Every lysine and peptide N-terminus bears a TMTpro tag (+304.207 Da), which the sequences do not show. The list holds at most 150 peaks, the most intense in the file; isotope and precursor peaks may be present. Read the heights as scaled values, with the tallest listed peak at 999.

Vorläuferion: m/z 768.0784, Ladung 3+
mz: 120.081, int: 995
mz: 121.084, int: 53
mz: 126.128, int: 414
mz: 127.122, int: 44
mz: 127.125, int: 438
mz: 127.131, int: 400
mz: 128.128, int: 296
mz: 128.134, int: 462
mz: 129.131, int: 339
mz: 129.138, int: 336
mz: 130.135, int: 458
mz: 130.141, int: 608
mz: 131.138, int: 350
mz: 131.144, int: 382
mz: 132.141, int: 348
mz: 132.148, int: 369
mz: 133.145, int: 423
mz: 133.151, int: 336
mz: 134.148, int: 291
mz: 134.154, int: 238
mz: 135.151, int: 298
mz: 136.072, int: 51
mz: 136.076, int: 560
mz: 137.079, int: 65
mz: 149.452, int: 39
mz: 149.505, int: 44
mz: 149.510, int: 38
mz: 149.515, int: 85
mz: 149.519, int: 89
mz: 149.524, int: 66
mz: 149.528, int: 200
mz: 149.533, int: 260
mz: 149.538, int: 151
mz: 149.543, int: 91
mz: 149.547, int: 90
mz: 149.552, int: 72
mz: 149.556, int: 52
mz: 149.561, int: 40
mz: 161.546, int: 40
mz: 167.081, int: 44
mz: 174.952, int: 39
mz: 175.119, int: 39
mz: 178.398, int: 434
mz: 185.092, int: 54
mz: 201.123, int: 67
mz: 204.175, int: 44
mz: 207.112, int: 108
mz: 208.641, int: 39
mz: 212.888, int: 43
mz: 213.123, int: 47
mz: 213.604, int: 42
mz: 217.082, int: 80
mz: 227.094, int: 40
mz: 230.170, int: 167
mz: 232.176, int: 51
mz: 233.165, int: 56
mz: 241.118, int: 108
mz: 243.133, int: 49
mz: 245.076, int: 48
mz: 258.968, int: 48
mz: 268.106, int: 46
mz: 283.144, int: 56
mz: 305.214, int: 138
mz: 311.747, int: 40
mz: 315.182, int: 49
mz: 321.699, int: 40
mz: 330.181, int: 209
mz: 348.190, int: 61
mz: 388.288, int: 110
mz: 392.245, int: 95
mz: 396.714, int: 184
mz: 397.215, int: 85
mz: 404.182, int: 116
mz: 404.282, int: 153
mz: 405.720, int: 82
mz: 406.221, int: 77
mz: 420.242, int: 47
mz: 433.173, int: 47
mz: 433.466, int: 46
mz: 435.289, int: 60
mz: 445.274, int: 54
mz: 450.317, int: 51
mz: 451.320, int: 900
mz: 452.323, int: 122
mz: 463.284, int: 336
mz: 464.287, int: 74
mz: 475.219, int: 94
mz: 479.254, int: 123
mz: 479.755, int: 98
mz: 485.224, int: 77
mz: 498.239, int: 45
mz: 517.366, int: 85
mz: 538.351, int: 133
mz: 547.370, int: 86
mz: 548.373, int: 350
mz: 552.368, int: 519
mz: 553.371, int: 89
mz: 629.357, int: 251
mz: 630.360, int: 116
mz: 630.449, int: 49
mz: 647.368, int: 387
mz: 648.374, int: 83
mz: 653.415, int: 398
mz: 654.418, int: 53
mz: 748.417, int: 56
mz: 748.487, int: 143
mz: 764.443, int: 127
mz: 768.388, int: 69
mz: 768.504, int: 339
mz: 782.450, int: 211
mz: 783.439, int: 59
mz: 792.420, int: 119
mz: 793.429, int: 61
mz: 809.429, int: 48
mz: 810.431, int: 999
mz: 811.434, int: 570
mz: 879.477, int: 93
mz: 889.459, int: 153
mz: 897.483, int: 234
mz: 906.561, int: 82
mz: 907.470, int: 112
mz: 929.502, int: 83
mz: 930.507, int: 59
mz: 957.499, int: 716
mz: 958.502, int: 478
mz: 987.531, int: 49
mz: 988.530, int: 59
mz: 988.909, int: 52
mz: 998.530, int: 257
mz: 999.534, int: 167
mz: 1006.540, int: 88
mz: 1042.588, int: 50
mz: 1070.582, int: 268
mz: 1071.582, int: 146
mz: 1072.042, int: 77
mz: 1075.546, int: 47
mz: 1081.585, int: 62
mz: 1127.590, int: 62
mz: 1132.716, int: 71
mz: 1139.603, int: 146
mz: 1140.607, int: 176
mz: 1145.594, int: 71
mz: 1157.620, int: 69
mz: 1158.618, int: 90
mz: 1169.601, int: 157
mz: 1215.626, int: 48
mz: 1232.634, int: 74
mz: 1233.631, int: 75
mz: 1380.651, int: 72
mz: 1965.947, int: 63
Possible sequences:
- SAPSYFISFTDETTK [99%]
Theoretical neutral mass: 2301.2026 Da
Error: +4.7 ppm
Matched intensity: 72%
Bond coverage: 13 of 14
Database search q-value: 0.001
Residues whose order the peaks leave open: P3-S4
What each peak is: 451.320 [y1+] | 552.368 [y2+] | 653.415 [y3+] | 782.450 [y4+] | 897.483 [y5+] | 998.530 [y6+] | 1145.594 [y7+] | 1232.634 [y8+] | 392.245 [b1+] | 463.284 [b2+] | 647.368 [b4+] | 810.431 [b5+] | 957.499 [b6+] | 1070.582 [b7+] | 1157.620 [b8+] | 764.443 [y4-H2O+] | 879.477 [y5-H2O+] | 1127.590 [y7-H2O+] | 445.274 [b2-H2O+] | 629.357 [b4-H2O+] | 792.420 [b5-H2O+] | 1139.603 [b8-H2O+] | 435.289 [a2+] | 929.502 [a6+] | 1042.588 [a7+] | 167.081 [PS-H2O internal] | 185.092 [PS internal] | 201.123 [IS internal] | 217.082 [TD internal] | 245.076 [DE internal] | 330.181 [FIS-H2O internal] | 348.190 [FIS internal] | 120.081 [imm F] | 136.076 [imm Y] | 305.214 [whole tag] | 126.128 [tag reporter] | 127.122 [tag reporter] | 127.125 [tag reporter] | 127.131 [tag reporter] | 128.128 [tag reporter] | 128.134 [tag reporter] | 129.131 [tag reporter] | 129.138 [tag reporter] | 130.135 [tag reporter] | 130.141 [tag reporter] | 131.138 [tag reporter] | 131.144 [tag reporter] | 132.141 [tag reporter] | 132.148 [tag reporter] | 133.145 [tag reporter] | 133.151 [tag reporter] | 134.148 [tag reporter] | 134.154 [tag reporter] | 135.151 [tag reporter] | 121.084 [imm F 13C] | 137.079 [imm Y 13C] | 452.323 [y1+ 13C] | 464.287 [b2+ 13C] | 553.371 [y2+ 13C] | 630.360 [b4-H2O+ 13C] | 648.374 [b4+ 13C] | 654.418 [y3+ 13C] | 793.429 [b5-H2O+ 13C] | 811.434 [b5+ 13C] | 930.507 [a6+ 13C] | 958.502 [b6+ 13C] | 999.534 [y6+ 13C] | 1071.582 [b7+ 13C] | 1140.607 [b8-H2O+ 13C] | 1158.618 [b8+ 13C] | 1233.631 [y8+ 13C]

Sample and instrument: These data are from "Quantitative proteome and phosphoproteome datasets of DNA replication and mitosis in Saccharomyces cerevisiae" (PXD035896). Species sampled: Saccharomyces cerevisiae. The study profiles proteome and phosphoproteome changes during S-phase progression and mitotic arrest in budding yeast. Triplicate cultures were synchronized in G1 with alpha factor and released into fresh medium (harvested at 30 and 40 min, early and late S-phase) or into nocodazole (harvested at 90 min, mitotic arrest). Samples were multiplexed with TMT isobaric tags. Conditions of this sample: strain: W303; material: cells; genotype: wild type; medium: YEPD (yeast extract, peptone, glucose); method: TMT isobaric labelling. Cleavage enzyme: trypsin. Fragmentation type: HCD.